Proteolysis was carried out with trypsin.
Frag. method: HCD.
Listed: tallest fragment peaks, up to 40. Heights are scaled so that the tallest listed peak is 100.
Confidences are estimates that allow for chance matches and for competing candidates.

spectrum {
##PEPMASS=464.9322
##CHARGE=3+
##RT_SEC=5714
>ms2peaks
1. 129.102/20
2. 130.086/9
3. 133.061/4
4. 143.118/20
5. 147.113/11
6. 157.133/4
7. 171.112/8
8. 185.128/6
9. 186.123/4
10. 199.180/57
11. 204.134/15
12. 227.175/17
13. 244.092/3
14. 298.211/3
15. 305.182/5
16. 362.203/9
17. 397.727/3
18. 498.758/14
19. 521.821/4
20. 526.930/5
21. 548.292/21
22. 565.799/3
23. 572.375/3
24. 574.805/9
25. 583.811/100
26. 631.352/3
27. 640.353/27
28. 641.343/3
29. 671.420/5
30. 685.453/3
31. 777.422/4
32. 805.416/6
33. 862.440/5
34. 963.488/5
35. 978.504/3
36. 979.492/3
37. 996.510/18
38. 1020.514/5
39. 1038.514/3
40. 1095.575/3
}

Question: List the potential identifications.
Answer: LLAVSDRYLGTGK
Confidence in the match: confident

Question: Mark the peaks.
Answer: y1-H2O 129.10 | y1-NH3 130.09 | internal-AV-CO 143.12 | y1 147.11 | internal-LA-CO 157.13 | internal-AV 171.11 | internal-LA 185.13 | y2-H2O 186.12 | a2 199.18 | y2 204.13 | b2 227.18 | b3 298.21 | y3 305.18 | y4 362.20 | y7 2+ 397.73 | y9 2+ 498.76 | y10 2+ 548.29 | y11-H2O 2+ 574.81 | y11 2+ 583.81 | y12-H2O 2+ 631.35 | y12 2+ 640.35 | y7-NH3 777.42 | y9-H2O 978.50 | y9-NH3 979.49 | y9 996.51 | y10 1095.58